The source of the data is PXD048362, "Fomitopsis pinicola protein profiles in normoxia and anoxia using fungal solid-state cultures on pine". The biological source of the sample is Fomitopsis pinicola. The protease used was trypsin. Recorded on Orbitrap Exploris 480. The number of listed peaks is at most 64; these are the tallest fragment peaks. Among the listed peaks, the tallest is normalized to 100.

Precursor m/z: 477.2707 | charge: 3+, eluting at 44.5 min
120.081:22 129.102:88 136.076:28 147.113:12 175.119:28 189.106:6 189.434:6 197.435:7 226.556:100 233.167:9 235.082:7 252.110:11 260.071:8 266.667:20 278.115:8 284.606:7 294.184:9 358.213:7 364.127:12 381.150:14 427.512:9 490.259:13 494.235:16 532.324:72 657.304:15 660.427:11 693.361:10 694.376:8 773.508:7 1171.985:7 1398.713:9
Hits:
1) NHEIYLKPFLR, 0.99
Mods: none; Elemental formula: C68H104N18O16; Precursor error: +1.7 ppm; Share of listed intensity explained: 46%; Backbone bonds with an ion: 7 of 10; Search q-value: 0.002; Specificity: one end was not made by the enzyme
Identified fragments:
  175.12 y1+
  532.32 y4+
  266.67 y4++
  660.43 y5+
  773.51 y6+
  252.11 b2+
  381.15 b3+
  494.24 b4+
  657.30 b5+
  235.08 b2-NH3+
  364.13 b3-NH3+
  358.21 internal PFL
  120.08 Imm-F
  136.08 Imm-Y